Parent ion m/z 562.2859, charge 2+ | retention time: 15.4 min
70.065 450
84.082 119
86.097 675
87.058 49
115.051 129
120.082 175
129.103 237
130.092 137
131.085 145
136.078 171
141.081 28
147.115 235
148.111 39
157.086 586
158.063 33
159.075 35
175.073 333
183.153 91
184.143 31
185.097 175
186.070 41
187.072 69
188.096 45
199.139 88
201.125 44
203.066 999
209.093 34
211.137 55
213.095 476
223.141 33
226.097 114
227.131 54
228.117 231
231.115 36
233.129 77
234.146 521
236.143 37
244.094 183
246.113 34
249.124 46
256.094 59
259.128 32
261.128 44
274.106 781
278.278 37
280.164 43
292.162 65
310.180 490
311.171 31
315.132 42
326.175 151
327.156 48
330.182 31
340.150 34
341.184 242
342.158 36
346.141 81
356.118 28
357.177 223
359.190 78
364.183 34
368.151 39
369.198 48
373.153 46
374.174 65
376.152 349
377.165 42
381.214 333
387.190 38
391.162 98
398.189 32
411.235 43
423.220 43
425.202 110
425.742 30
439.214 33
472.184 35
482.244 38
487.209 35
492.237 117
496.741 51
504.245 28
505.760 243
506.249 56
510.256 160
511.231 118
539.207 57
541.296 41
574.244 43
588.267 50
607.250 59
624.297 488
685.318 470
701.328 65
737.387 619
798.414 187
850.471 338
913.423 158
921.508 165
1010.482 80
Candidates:
- SDALLNEFSK - very strong
Matched intensity: 50% | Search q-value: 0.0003 | Source protein: 4-aminobutyrate aminotransferase, mitochondrial isoform X2 (412177, A0A7M7R9N0) | Protein positions: 45-54 | Species: Apis mellifera
What each peak is: 84.082 Imm-K-NH3, 86.097 Imm-L/I, 87.058 Imm-N, 120.082 Imm-F, 129.103 y1-H2O, 147.115 y1, 159.075 DA-CO internal, 175.073 a2, 187.072 DA internal, 203.066 b2, 234.146 y2, 244.094 NE internal, 246.113 a3, 256.094 b3-H2O, 274.106 b3, 357.177 LNE internal, 359.190 a4, 364.183 y3-NH3, 369.198 y6++, 373.153 NEF-H2O internal, 381.214 y3, 387.190 b4, 391.162 NEF internal, 425.742 y7++, 492.237 y4-H2O, 504.245 LNEF internal, 510.256 y4, 624.297 y5, 737.387 y6, 850.471 y7, 921.508 y8

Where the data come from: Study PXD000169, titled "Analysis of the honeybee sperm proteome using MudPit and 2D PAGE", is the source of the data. Sample origin: Apis mellifera. Proteolysis: trypsin.